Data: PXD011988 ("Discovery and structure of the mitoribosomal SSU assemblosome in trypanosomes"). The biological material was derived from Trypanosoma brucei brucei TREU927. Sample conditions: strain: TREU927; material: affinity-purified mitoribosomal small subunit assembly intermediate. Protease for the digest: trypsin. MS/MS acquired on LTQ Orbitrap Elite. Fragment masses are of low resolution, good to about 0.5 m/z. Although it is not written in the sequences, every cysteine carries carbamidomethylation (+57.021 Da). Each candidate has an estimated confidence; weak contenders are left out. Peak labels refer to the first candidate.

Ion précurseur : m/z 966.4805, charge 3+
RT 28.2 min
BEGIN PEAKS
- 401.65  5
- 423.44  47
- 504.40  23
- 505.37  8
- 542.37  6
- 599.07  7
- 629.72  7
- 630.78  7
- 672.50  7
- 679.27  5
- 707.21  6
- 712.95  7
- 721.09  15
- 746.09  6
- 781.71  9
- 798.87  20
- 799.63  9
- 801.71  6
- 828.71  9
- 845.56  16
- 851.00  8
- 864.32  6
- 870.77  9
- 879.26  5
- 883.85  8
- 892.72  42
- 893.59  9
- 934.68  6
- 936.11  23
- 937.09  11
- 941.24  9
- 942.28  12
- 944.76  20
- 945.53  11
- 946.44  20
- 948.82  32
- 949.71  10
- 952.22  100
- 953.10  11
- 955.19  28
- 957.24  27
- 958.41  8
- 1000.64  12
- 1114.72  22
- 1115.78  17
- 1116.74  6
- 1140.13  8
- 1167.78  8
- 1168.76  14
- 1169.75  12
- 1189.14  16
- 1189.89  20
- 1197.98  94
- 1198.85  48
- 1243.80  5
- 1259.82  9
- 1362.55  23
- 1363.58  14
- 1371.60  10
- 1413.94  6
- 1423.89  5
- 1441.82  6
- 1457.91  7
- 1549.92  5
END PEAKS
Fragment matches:
y7 845.56
y7(2+) 423.44
y13(2+) 672.50
y17(2+) 828.71
y18(2+) +A 864.32
y19(2+) +G 892.72
y20(2+) +E 957.24
y25(2+) 1197.98
y25(3+) 798.87
y26(3+) +R 851.00
b4 504.40
b10 1114.72
b14(2+) 679.27
b15 +T 1457.91
b20(2+) 941.24
b28(2+) 1362.55
y4-NH3 542.37
y11-H2O 1167.78
y24-H2O(2+) 1140.13
y21(2+) or y9-NH3 1000.64
b4 isotope 505.37
b10 isotope 1115.78
Candidate: SIFRPPTVSEGAGGTPSAPAGDANTPMRR
Match confidence: confident, 99%
Mods: none | Formula: C122H197N39O41S | Monoisotopic mass: 2896.4250 Da | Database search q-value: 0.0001 | Taxon: Trypanosoma brucei